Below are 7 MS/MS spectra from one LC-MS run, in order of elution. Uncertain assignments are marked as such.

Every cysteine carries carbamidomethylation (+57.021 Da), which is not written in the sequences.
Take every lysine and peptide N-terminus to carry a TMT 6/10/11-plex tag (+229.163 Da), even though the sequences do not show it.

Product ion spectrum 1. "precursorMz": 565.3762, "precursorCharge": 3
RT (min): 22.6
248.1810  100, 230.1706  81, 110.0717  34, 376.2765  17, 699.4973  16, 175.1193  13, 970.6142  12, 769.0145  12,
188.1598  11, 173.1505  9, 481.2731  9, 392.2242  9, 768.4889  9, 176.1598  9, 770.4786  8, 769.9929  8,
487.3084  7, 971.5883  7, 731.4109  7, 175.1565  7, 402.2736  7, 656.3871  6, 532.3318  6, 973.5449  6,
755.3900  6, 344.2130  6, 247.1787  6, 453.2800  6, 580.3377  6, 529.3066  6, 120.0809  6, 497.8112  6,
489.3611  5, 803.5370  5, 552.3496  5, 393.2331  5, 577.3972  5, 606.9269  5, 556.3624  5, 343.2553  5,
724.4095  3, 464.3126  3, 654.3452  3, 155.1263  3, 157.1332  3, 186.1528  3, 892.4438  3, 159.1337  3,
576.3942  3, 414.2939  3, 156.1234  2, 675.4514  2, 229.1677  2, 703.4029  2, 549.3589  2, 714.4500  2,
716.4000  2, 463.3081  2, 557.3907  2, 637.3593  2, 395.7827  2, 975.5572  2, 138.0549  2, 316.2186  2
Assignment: no reliable match
Precursor neutral mass: 1693.107 Da

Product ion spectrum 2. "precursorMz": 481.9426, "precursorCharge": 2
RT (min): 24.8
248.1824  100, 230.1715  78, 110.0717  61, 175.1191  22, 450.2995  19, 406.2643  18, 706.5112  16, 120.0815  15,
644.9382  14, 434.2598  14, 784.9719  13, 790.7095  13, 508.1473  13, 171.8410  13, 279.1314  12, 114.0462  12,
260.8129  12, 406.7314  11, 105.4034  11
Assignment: no reliable match
Precursor neutral mass: 961.871 Da

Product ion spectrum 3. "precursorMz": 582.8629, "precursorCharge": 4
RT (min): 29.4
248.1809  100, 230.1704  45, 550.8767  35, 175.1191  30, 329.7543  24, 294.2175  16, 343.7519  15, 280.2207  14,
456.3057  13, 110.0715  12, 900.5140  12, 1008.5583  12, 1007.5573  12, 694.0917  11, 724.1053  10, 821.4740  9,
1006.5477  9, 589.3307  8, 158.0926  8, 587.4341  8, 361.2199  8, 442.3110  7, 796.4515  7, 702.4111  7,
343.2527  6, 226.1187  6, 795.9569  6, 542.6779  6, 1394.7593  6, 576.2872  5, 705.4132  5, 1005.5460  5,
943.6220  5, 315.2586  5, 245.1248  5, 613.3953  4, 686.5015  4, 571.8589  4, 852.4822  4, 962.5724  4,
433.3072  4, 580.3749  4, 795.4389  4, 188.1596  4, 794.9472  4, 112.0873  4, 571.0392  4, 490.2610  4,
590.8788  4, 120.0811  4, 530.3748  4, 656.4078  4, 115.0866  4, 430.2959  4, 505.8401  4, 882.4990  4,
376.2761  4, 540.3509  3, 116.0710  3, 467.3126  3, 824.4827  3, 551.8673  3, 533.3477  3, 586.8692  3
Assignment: no confident match
Precursor neutral mass: 2327.422 Da

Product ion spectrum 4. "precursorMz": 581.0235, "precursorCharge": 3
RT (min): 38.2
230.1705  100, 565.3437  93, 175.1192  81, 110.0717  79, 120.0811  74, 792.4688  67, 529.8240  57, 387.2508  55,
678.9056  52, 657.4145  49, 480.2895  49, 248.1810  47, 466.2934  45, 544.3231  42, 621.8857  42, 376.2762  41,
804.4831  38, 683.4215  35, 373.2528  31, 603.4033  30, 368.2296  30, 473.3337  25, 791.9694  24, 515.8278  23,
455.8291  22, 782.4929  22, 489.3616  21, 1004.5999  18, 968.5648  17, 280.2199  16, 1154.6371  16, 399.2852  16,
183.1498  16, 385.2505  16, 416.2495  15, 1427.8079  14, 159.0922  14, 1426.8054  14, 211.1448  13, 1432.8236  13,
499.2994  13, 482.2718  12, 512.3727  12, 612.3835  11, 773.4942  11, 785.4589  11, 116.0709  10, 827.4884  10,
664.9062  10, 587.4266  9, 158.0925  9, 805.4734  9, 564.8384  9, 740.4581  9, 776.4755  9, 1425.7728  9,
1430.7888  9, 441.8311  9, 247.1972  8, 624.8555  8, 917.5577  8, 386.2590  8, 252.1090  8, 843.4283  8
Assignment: KGEWVALNPLR
How sure: near certain
Mods: only the fixed ones; Calculated mass: 1740.0452 Da; Mass error: +2.0 ppm; Matched intensity: 43%; Precursor neutral mass: 1740.049 Da; Order not shown by the fragments: G2-E3, P9-L10
Peaks accounted for:
* 158.0925 = y1-NH3
* 159.0922 = imm(W)
* 175.1192 = y1
* 230.1705 = whole tag
* 368.2296 = y3-NH3
* 387.2508 = b3^2
* 480.2895 = b4^2
* 482.2718 = y4-NH3
* 499.2994 = y4
* 529.8240 = b5^2
* 565.3437 = b6^2
* 587.4266 = b1
* 612.3835 = y5
* 621.8857 = b7^2
* 678.9056 = b8^2
* 683.4215 = y6
* 773.4942 = b3
* 782.4929 = y7
* 968.5648 = y8
* 1154.6371 = y10

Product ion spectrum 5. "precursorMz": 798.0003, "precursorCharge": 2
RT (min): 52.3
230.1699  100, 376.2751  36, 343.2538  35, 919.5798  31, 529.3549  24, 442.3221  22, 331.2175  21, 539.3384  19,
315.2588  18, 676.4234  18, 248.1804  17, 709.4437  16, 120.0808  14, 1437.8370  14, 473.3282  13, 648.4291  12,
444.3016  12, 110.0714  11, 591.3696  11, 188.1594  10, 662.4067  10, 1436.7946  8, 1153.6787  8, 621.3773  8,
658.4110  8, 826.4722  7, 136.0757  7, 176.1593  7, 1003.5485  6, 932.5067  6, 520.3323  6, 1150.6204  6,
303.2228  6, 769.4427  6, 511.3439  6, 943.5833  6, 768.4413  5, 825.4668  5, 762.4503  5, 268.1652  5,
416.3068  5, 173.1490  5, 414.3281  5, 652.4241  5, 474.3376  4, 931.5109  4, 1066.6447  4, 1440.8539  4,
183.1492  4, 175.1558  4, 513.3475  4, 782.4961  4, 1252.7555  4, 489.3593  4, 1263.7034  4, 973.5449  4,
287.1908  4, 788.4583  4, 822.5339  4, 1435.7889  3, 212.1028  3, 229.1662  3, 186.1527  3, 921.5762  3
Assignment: LVSFPIGIYK
How sure: near certain
Mods: only the fixed ones; Calculated mass: 1593.9900 Da; Mass error: -2.5 ppm; Matched intensity: 60%; Precursor neutral mass: 1593.986 Da; Order not shown by the fragments: none
Peaks accounted for:
* 120.0808 = imm(F)
* 136.0757 = imm(Y)
* 230.1699 = whole tag
* 268.1652 = internal PIG
* 315.2588 = a1
* 343.2538 = b1
* 376.2751 = y1
* 414.3281 = a2
* 442.3221 = b2
* 511.3439 = b3-H2O
* 529.3549 = b3
* 539.3384 = y2
* 648.4291 = a4
* 652.4241 = y3
* 658.4110 = b4-H2O
* 676.4234 = b4
* 709.4437 = y4
* 822.5339 = y5
* 919.5798 = y6
* 943.5833 = b7
* 1066.6447 = y7
* 1153.6787 = y8
* 1252.7555 = y9

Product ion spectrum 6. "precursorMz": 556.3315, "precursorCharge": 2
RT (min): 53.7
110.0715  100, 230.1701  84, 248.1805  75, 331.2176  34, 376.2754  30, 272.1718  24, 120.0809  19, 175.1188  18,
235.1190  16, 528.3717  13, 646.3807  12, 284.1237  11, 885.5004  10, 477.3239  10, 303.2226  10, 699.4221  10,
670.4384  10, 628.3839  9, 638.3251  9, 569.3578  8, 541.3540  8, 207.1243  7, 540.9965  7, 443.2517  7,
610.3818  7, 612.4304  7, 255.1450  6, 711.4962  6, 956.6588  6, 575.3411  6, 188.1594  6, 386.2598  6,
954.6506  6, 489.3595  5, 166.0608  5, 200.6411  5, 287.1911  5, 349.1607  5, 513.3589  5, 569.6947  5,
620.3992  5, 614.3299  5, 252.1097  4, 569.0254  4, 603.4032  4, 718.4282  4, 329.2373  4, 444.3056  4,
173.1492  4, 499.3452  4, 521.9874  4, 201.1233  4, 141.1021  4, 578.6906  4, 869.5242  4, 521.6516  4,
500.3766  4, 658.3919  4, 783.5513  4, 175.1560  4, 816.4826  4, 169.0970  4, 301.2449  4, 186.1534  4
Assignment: no confident match
Precursor neutral mass: 1110.648 Da

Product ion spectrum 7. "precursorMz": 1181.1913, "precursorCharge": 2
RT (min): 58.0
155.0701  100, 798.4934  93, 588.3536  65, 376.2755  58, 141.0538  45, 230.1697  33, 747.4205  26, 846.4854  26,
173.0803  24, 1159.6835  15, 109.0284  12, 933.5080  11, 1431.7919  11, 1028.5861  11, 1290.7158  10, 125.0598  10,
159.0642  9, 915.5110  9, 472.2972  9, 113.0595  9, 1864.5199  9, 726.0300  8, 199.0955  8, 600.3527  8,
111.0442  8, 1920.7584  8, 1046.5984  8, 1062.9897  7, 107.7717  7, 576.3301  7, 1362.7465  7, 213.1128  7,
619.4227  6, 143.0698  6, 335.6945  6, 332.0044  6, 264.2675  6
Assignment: unassigned
Precursor neutral mass: 2360.368 Da

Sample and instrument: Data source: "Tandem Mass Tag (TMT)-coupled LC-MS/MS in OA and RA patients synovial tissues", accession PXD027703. Taxonomy: Homo sapiens. Recorded for this sample: run type: fraction series; material: synovial tissue; mixed groups: rheumatoid arthritis pools and osteoarthritis pools; extract: high pH reversed-phase peptide fraction. The peptides come from proteins digested with trypsin. Spectra from Q Exactive, fragmentation method HCD.